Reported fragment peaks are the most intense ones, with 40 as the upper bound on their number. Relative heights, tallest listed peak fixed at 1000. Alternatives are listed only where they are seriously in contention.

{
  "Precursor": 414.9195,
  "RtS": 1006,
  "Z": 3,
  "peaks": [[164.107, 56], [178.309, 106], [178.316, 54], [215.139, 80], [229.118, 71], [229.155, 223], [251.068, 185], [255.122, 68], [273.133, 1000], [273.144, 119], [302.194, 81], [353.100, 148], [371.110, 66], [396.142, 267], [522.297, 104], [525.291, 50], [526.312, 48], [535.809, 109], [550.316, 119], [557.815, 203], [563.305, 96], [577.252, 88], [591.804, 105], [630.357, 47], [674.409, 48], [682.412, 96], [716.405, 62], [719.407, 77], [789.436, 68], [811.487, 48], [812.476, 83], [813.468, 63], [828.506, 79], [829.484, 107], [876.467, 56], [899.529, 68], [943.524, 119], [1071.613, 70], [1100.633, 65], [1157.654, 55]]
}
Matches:
1) AGLVIGKGGETIK | probable
Modifications: none
Elemental formula: C55H99N15O17
Calculated mass: 1241.7343 Da
Mass error: +1.9 ppm
Bond coverage: 3 of 12
Neutral mass: 1241.737 Da
Stretches of unproven order: A1-I5, K7-E10, T11-K13
Labelled peaks:
- 789.436: y8
- 899.529: c10
- 716.405: z7

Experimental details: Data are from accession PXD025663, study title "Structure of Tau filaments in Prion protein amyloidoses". Sample: Homo sapiens. Sarkosyl-insoluble Tau from frontal cortex grey matter; urea denaturation, TCEP/chloroacetamide, trypsin/Lys-C digestion, Sep-Pak cleanup; 90 min nanoLC on 25 cm EasySpray C18, Orbitrap Fusion Lumos DDA with CID or EThcD/HCD decision tree. Recorded for this sample: material: frontal cortex; clinical group: Alzheimer disease; extract: sarkosyl-insoluble Tau fraction. Proteolysis was carried out with trypsin. Mass spectrometer: Orbitrap Fusion Lumos. Fragmentation method: EThcD.